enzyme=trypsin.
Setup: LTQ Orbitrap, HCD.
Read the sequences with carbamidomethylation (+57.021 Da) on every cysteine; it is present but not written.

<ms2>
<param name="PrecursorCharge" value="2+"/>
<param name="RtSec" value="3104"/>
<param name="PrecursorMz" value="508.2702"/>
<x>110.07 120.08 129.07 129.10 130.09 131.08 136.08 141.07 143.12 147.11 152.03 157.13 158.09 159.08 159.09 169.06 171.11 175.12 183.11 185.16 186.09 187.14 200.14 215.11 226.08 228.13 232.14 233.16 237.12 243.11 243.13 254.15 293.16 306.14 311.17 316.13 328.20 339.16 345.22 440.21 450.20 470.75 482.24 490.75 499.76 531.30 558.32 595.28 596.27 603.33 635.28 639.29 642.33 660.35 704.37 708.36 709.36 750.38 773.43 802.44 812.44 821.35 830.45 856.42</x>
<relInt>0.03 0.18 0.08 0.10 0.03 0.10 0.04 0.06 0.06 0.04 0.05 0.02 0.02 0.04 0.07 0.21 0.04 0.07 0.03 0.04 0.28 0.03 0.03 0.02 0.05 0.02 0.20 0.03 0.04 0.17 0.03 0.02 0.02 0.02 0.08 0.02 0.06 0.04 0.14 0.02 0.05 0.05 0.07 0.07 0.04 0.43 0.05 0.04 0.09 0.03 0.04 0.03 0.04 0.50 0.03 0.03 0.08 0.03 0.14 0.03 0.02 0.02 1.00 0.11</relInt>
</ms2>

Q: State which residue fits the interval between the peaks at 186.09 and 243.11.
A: A difference of 57.02 is observed; it matches glycine (G), residue mass 57.02.

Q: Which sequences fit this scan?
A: GQGLEWIGR
P(correct): 99%

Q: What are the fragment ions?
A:
143.12: GL-CO internal
158.09: a2
159.09: immonium W
169.06: b2-NH3
171.11: GL internal
175.12: y1
186.09: b2
215.11: a3
226.08: b3-NH3
232.14: y2
243.11: b3
243.13: LE internal
316.13: EW internal
328.20: y3-NH3
339.16: b4-NH3
345.22: y3
470.75: y8-H2O^2
499.76: p-NH3^2
531.30: y4
642.33: y5-H2O
660.35: y5
773.43: y6
812.44: y7-H2O
830.45: y7

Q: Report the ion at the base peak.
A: The identity of the m/z 830.45 peak is y7: the last 7 residues (GLEWIGR), charge 1+.